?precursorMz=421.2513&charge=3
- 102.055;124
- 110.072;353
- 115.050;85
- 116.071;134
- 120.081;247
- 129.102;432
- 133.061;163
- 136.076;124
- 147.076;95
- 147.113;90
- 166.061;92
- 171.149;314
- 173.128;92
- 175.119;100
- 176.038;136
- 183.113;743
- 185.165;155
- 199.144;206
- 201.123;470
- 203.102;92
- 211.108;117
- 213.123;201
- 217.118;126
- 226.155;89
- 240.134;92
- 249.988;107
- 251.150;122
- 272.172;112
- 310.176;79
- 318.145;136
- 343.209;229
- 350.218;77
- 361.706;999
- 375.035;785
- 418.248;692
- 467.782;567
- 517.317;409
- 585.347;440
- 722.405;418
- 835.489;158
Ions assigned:
m/z 175.119: y1 +R
m/z 272.172: y2 +P
m/z 343.209: y3 +A
m/z 585.347: y4 +K(+114.04)
m/z 722.405: y5 +H
m/z 361.706: y5^2
m/z 835.489: y6 +I
m/z 418.248: y6^2
m/z 467.782: y7^2 +V
m/z 517.317: y8^2 +V
m/z 211.108: b2-H2O
m/z 310.176: b3-H2O
m/z 102.055: a1
m/z 201.123: a2
m/z 171.149: int(VV-CO)
m/z 199.144: int(VV)
m/z 251.150: int(IH)
m/z 350.218: int(VIH)
m/z 110.072: H immonium
Match: EVVVIHK(+114.04)APR
Confidence: 99%
Theoretical neutral mass: 1260.7303 Da
Precursor error: +1.4 ppm
Matched intensity: 59%
Backbone bonds with an ion: 8 of 9
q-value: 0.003
Source protein: Hyaluronan/mRNA-binding protein domain-containing protein (vig-1, H2KYR1)
Position in protein: 300-309
Neutral mass: 1260.732 Da
Order taken from the database: E1-V2

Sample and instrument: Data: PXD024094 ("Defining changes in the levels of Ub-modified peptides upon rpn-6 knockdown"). Sample source (organism): Caenorhabditis elegans. Study of how proteasome loss changes ubiquitinated peptides in young adult Caenorhabditis elegans. Day-5 adult worms were fed control vector RNAi or rpn-6 RNAi, and diGly-modified peptides were enriched and quantified label-free. Conditions of this sample: material: whole worms; genotype: wild type; time: day 5 of adulthood; extract: diGly (K-ε-GG) peptide enrichment; treatment: vector RNAi (control). The proteins underwent trypsin digestion. MS/MS on Q Exactive HF, fragmentation by HCD.